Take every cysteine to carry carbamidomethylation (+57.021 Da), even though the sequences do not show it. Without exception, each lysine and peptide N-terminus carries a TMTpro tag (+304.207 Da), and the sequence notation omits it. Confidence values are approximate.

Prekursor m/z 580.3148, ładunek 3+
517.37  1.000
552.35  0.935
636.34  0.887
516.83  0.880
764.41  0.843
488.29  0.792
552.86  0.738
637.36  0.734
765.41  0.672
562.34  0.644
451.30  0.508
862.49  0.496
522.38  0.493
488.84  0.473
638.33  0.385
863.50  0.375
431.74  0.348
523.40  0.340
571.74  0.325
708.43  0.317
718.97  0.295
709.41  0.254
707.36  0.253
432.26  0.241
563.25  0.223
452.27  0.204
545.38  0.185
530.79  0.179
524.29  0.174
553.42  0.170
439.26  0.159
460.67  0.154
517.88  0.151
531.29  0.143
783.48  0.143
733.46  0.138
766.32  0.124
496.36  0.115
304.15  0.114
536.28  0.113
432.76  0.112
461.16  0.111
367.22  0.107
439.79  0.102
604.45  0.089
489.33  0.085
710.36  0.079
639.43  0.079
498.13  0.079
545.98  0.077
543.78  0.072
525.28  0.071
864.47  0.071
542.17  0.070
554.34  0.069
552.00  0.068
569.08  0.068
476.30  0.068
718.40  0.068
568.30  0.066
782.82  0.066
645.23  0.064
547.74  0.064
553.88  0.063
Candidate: SVLEELGAGQFER - confident
Modifications: only the fixed ones
Monoisotopic mass: 1737.9222 Da
Backbone bonds with an ion: 8 of 12
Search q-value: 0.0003
Residues the ladder does not order: S1-L3, G9-Q10, E12-R13
Annotation: y2 = 304.15, y8^2+ = 439.26, y3 = 451.30, y3 isotope = 452.27, b6^2+ = 488.29, b7^2+ = 516.83, b8^2+ = 552.35, y10^2+ = 568.30, b3 = 604.45, y5 = 636.34, y6 = 707.36, b11^2+ = 718.40, b4 = 733.46, y7 = 764.41, b5 = 862.49

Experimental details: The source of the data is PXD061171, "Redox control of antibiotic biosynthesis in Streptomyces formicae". The specimen is from Streptomyces formicae. Sample conditions: material: whole-cell biomass; medium: SFM agar; time: 5 days growth. Digestion was done with trypsin. Data were collected with CID fragmentation on Orbitrap Eclipse. Low-resolution MS/MS; allow 0.5 m/z on fragment masses.